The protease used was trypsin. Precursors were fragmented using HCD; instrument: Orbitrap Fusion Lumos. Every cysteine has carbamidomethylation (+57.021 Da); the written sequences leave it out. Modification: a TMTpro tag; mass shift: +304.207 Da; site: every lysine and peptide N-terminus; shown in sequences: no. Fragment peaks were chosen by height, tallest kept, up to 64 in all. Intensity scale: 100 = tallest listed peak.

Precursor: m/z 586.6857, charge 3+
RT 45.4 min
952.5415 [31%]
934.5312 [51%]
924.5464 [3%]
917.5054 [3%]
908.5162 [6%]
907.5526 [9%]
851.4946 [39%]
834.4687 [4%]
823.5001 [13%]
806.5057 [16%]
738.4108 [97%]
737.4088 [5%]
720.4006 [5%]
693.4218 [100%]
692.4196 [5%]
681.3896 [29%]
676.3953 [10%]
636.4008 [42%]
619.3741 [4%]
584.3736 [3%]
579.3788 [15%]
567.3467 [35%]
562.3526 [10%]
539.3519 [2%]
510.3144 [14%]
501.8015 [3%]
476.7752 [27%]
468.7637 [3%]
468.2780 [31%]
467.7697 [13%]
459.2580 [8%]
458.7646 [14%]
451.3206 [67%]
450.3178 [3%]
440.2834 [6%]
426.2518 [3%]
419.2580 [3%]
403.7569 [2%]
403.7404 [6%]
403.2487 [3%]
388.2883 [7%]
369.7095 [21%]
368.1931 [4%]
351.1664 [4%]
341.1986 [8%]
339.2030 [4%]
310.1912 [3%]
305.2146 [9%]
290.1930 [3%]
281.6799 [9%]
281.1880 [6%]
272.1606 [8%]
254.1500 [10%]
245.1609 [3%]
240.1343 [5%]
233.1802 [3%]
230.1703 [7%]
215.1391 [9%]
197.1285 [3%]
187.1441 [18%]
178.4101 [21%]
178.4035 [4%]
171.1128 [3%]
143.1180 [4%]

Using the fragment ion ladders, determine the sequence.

Taking the precursor at m/z 586.6857 with its charge of 3+, we get a neutral mass of 1757.035 Da.

The y series is read from the C-terminus and starts from water plus a proton (19.018):
y1 451.3206: +432.3028 = K(+304.21)
y2 579.3788: +128.0582 = Q
y3 636.4008: +57.0220 = G
y4 693.4218: +57.0210 = G
y5 806.5057: +113.0839 = L/I
y6 907.5526: +101.0469 = T
The last y ion falls 850.49 short of MH+, which corresponds to unidentified residues

Stepping through the b ions from the N-terminus, beginning from a proton (1.007):
b1 468.2780: +467.2707 = Y with the terminal +304.21
b2 567.3467: +99.0687 = V
b3 681.3896: +114.0429 = N
b4 738.4108: +57.0212 = G
b5 851.4946: +113.0838 = L/I
b6 952.5415: +101.0469 = T

Calculated mass 1757.033 Da; matched peptide YVNGLTLGGQK. Note that the steps do not separate L from I.

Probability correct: 0.99
Peak identities: {"143.1180": "internal GL-CO", "171.1128": "internal GL", "187.1441": "internal LT-CO", "197.1285": "internal LT-H2O", "215.1391": "internal LT", "254.1500": "internal GLT-H2O", "272.1606": "internal GLT", "281.6799": "y(2)-NH3++", "290.1930": "y(2)++", "305.2146": "cleaved tag", "310.1912": "y(3)-NH3++", "403.7569": "y(5)++", "440.2834": "a(1)", "451.3206": "y(1)", "468.2780": "b(1)", "539.3519": "a(2)", "562.3526": "y(2)-NH3", "567.3467": "b(2)", "579.3788": "y(2)", "619.3741": "y(3)-NH3", "636.4008": "y(3)", "676.3953": "y(4)-NH3", "681.3896": "b(3)", "693.4218": "y(4)", "720.4006": "b(4)-H2O", "738.4108": "b(4)", "806.5057": "y(5)", "823.5001": "a(5)", "834.4687": "b(5)-NH3", "851.4946": "b(5)", "907.5526": "y(6)", "924.5464": "a(6)", "934.5312": "b(6)-H2O", "952.5415": "b(6)"}